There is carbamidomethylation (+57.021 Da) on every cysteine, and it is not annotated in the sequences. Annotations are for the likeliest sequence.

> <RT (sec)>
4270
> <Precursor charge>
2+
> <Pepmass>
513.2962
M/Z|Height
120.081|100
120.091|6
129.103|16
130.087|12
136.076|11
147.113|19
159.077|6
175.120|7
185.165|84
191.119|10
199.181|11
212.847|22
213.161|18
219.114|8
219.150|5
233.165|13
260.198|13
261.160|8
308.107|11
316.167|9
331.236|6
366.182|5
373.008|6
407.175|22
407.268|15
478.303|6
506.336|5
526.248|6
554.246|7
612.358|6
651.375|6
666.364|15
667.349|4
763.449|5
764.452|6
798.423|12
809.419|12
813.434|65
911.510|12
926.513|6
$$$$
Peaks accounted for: 120.081 -> immonium F, 129.103 -> y1-18, 130.087 -> y1-17, 147.113 -> y1, 185.165 -> a2, 213.161 -> b2, 233.165 -> internal IF-28, 260.198 -> y2, 261.160 -> internal IF, 308.107 -> internal FC, 407.175 -> internal FCV, 407.268 -> y3, 506.336 -> y4, 554.246 -> internal FCVF, 666.364 -> y5, 813.434 -> y6, 926.513 -> y7
Match: VIFCVFLK
ID confidence: very high
Other candidates: -
Mods: only the fixed ones | Chemical formula: C51H80N10O10S | Theoretical neutral mass: 1024.5780 Da | Mass error: -0.1 ppm | Backbone bonds with an ion: 7 of 7 | Protein: ADP-ribose glycohydrolase MACROD1 (macrod1, F6PBM1) | Location: 296-303 | Protein's organism: Danio rerio | Order not shown by the fragments: none

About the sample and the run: Organism: Danio rerio. Sample conditions: material: gastrointestinal tract. Proteins were digested with trypsin. The instrument in this experiment was Q Exactive HF; ions were fragmented by HCD.